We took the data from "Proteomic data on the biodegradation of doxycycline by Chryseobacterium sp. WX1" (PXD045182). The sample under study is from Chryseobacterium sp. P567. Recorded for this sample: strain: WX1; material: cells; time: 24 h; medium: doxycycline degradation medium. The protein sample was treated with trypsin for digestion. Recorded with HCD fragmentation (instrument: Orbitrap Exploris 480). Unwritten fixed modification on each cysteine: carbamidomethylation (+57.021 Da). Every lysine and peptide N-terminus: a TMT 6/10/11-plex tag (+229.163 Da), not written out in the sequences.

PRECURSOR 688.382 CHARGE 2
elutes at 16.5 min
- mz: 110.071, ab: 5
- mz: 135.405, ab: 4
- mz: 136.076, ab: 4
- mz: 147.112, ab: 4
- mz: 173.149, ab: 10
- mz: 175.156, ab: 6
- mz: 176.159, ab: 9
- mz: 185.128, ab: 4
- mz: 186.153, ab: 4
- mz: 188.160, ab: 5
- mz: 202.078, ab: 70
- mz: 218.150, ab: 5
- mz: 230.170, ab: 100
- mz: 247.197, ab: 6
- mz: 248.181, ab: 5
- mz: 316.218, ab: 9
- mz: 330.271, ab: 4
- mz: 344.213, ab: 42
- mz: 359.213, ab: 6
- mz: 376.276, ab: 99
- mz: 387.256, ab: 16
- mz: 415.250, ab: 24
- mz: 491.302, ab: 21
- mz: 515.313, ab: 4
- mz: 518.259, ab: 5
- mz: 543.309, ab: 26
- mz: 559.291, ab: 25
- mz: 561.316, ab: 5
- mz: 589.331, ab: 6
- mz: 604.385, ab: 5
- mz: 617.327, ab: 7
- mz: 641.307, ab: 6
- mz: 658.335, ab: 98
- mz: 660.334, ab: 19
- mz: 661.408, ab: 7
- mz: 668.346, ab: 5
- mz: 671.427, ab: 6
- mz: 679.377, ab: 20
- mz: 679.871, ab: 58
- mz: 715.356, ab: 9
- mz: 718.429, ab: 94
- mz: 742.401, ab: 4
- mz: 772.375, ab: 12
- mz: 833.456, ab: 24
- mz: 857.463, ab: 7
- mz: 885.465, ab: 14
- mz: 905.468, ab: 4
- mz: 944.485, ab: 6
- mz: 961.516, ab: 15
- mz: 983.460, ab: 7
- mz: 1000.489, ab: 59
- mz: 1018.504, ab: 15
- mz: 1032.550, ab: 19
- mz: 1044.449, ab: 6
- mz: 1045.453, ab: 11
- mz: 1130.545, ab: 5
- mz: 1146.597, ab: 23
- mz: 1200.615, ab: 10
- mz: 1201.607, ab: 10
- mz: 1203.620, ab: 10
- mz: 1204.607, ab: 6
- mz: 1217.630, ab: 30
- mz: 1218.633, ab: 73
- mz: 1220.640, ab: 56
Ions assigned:
  376.276 y1+
  604.385 y3+
  661.408 y4+
  718.429 y5+
  833.456 y6+
  961.516 y7+
  1032.550 y8+
  344.213 b1+
  415.250 b2+
  543.309 b3+
  658.335 b4+
  715.356 b5+
  772.375 b6+
  1000.489 b8+
  944.485 y7-NH3+
  641.307 b4-NH3+
  983.460 b8-NH3+
  316.218 a1+
  387.256 a2+
  515.313 a3+
  679.377 p-H2O++
  679.871 p-NH3++
  230.170 intact tag
Possible identities: {"NAQDGGVEK": "99%"}
Modified residues: only the fixed ones; Molecular formula: C52[13C]8H100N14[15N]2O20; Explained intensity: 59%; Bonds covered: 7 of 8; Protein: Gliding motility protein GldC (AOB46_04035, A0A0N0IYH9); Residues: 24-32; Measured neutral mass: 1374.749 Da